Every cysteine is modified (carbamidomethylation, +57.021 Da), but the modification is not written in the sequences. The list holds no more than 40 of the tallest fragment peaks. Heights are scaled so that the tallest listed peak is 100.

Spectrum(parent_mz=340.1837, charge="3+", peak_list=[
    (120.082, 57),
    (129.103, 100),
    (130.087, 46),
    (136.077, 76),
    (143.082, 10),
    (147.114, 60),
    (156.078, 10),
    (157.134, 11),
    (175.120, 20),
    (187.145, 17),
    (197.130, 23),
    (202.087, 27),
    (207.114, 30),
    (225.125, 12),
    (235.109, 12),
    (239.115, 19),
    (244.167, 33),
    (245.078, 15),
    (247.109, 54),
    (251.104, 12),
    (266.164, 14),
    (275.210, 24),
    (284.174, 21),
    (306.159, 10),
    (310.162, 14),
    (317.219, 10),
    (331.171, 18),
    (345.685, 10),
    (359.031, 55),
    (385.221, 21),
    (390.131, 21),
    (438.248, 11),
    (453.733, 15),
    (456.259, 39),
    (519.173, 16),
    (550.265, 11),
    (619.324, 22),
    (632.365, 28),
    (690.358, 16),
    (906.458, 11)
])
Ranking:
#1 NTLAYATHK (prob. 0.99)
Modifications: none; Chemical formula: C45H71N13O14; Monoisotopic mass: 1017.5243 Da
Matched peaks:
- y1-18, 129.103
- y1-17, 130.087
- Y immonium, 136.077
- y1, 147.114
- y2-18, 266.164
- y2, 284.174
- y5^2+, 310.162
- y6^2+, 345.685
- y3, 385.221
- y4-18, 438.248
- y4, 456.259
- y5, 619.324
- y6, 690.358

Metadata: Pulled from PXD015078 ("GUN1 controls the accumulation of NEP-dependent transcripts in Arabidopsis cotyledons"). Species of origin: Arabidopsis thaliana. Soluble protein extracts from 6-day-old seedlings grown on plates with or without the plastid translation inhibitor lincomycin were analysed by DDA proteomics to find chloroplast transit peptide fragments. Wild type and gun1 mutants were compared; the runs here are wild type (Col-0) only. Experimental condition: strain: Col-0; genotype: wild type; material: seedlings (cotyledons); treatment: lincomycin; time: 6 days after sowing; extract: soluble protein fraction. For digestion, trypsin was used. Tandem mass spectra were obtained on Q Exactive.